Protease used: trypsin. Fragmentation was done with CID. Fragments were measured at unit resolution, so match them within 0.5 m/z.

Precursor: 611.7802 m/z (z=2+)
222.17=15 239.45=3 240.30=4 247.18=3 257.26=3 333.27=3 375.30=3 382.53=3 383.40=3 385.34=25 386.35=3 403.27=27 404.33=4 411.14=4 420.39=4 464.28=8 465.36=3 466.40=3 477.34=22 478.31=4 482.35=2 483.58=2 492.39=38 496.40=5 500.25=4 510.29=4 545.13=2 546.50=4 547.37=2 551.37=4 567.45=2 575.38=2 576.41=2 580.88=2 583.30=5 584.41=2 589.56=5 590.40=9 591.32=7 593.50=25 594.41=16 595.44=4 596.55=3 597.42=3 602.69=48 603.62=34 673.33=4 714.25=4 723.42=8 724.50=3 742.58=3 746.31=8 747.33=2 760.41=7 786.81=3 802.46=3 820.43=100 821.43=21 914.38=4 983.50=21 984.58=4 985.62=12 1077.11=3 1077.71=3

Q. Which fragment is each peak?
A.
ion	m/z
y_3	333.27
y_4	420.39
y_5	477.34
y_7	723.42
y_8	820.43
y_9	983.50
y_9++	492.39
b_2	240.30
b_3	403.27
b_4	500.25
b_6	746.31
y_6-H2O	590.40
y_8-H2O	802.46
b_2-H2O	222.17
b_3-H2O	385.34
b_4-H2O	482.35
b_5-H2O	597.42
a_3	375.30
parent-H2O++	602.69
b_3 isotope	404.33
y_5 isotope	478.31
y_7 isotope	724.50
b_6 isotope	747.33
y_8 isotope	821.43
y_9 isotope	984.58

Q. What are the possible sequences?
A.
- [Gln->pyro-Glu]-QKYPDMGSGTR | near certain, 99%

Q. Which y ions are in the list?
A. y3, y4, y5, y7, y8 and y9.

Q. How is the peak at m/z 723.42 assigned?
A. The annotation at m/z 723.42 is y_7, which stands for the last 7 residues (DMGSGTR), charge 1+.

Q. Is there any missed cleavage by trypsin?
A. Total missed: 1 (after K2).

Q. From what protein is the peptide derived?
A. Aminopeptidase N (A0A8W8MFB7), residues 1858 to 1868; number of other genes with the same peptide: 1.